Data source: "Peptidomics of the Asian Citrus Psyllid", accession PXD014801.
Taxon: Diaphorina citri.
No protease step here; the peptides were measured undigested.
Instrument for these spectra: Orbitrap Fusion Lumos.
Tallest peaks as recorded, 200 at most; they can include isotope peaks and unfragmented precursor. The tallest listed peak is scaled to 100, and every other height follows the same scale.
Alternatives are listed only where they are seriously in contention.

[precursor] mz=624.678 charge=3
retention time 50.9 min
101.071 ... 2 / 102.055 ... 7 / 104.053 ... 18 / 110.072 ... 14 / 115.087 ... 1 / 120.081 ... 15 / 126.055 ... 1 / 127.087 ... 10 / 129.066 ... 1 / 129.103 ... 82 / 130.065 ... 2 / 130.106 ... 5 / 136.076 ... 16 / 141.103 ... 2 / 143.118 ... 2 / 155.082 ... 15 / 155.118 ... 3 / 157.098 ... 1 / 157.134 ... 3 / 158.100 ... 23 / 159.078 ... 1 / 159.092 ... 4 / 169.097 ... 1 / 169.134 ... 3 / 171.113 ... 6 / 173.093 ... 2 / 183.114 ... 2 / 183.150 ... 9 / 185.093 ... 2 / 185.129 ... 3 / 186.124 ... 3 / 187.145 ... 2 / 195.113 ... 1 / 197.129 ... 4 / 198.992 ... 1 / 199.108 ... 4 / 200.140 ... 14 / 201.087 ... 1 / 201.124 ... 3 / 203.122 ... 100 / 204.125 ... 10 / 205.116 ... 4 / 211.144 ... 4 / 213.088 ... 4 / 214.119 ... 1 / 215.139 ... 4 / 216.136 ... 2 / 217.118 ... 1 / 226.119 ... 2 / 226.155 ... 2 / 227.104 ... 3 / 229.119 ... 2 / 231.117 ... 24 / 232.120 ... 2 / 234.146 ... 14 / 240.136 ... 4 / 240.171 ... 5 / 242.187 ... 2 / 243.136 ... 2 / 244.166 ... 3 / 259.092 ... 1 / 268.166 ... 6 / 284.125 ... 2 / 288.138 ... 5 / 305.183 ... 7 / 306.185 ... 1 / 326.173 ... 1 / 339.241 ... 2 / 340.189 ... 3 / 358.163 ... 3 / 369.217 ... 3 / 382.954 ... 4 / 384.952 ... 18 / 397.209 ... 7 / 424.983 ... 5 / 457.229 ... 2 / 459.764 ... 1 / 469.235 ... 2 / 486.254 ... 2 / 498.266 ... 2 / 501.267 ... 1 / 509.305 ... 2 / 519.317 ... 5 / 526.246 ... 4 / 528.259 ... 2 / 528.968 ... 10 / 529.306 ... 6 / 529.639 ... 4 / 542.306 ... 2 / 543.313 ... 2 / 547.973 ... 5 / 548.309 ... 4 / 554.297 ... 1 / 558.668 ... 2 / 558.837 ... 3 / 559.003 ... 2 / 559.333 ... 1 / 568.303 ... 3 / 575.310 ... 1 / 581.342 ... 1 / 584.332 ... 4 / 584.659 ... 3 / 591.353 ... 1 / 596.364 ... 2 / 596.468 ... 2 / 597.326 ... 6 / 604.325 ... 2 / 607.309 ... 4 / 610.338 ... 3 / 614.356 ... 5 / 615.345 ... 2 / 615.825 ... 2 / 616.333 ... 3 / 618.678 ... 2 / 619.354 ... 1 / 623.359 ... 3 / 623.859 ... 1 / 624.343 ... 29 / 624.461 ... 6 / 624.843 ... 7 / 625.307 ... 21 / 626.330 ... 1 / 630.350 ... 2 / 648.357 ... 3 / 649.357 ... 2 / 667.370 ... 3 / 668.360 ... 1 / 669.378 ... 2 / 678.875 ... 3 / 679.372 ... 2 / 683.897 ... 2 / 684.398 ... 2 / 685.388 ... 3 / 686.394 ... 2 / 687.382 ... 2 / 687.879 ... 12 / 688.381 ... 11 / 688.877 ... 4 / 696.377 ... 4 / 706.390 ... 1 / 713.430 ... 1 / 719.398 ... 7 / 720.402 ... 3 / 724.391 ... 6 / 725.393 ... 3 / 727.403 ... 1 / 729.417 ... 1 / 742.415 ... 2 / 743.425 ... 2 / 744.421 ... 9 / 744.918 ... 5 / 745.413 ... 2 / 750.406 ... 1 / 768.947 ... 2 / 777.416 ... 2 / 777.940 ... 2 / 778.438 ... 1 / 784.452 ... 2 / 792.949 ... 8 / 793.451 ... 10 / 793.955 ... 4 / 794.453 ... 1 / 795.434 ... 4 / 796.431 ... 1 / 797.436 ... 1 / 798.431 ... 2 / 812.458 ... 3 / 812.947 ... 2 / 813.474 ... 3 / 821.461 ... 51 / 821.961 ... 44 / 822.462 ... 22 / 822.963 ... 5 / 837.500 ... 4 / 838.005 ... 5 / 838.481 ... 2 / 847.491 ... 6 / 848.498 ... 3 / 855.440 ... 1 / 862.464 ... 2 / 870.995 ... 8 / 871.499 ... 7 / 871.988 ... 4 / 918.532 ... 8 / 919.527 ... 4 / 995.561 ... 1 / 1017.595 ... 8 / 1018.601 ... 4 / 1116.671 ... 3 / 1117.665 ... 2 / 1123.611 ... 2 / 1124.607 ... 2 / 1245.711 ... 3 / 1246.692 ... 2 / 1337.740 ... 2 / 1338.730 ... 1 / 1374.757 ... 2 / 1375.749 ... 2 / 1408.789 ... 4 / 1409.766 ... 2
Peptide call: MVGPIEEVVAKAETLAKS (99%)
Modifications: none
Chemical formula: C82H142N20O27S
Monoisotopic mass: 1871.0074 Da
Share of listed intensity explained: 65%
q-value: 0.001
Taxon: Diaphorina citri
Observed mass: 1871.012 Da
Peaks accounted for: 102.055 [immonium E], 104.053 [immonium M], 127.087 [int. GP-CO], 129.103 [int. VG-CO], 130.106 [int. VG-CO iso1], 143.118 [int. VA-CO], 155.082 [int. GP], 157.098 [int. VG], 157.134 [int. LA-CO], 171.113 [int. VA], 173.093 [int. AE-CO], 183.150 [int. PI-CO], 185.129 [int. LA], 187.145 [int. TL-CO], 197.129 [int. TL-H2O], 200.140 [int. AK], 201.087 [int. AE], 201.124 [y4-NH3²⁺], 203.122 [a2], 204.125 [a2 iso1], 211.144 [int. PI], 215.139 [int. TL], 216.136 [y2-H2O], 217.118 [y2-NH3], 229.119 [int. EV], 231.117 [b2], 232.120 [b2 iso1], 234.146 [y2], 243.136 [int. IE], 259.092 [int. EE], 268.166 [int. GPI], 288.138 [b3], 305.183 [y3], 306.185 [y3 iso1], 340.189 [int. PIE], 358.163 [int. EEV], 397.209 [int. GPIE], 457.229 [int. EEVV], 459.764 [y9²⁺], 509.305 [y10²⁺], 519.317 [y5], 528.968 [y15³⁺], 529.306 [y15³⁺ iso1], 529.639 [y15³⁺ iso2], 547.973 [y16³⁺], 548.309 [y16³⁺ iso1], 558.837 [y11²⁺], 568.303 [int. PIEEV], 604.325 [b12-NH3²⁺], 614.356 [y12-H2O²⁺], 618.678 [p-H2O³⁺], 630.350 [y6-H2O], 648.357 [y6], 649.357 [y6 iso1], 667.370 [int. PIEEVV], 668.360 [b13-H2O²⁺], 678.875 [y13-H2O²⁺], 679.372 [y13-H2O²⁺ iso1], 687.879 [y13²⁺], 688.381 [y13²⁺ iso1], 688.877 [y13²⁺ iso2], 719.398 [y7], 720.402 [y7 iso1], 744.421 [y14²⁺], 744.918 [y14²⁺ iso1], 745.413 [y14²⁺ iso2], 792.949 [y15²⁺], 793.451 [y15²⁺ iso1], 793.955 [y15²⁺ iso2], 794.453 [y15²⁺ iso3], 812.458 [y16-H2O²⁺], 812.947 [y16-NH3²⁺], 821.461 [y16²⁺], 821.961 [y16²⁺ iso1], 822.462 [y16²⁺ iso2], 822.963 [y16²⁺ iso3], 847.491 [y8], 848.498 [y8 iso1], 870.995 [y17²⁺], 871.499 [y17²⁺ iso1], 918.532 [y9], 919.527 [y9 iso1], 1017.595 [y10], 1018.601 [y10 iso1], 1116.671 [y11], 1117.665 [y11 iso1], 1245.711 [y12], 1374.757 [y13], 1375.749 [y13 iso1]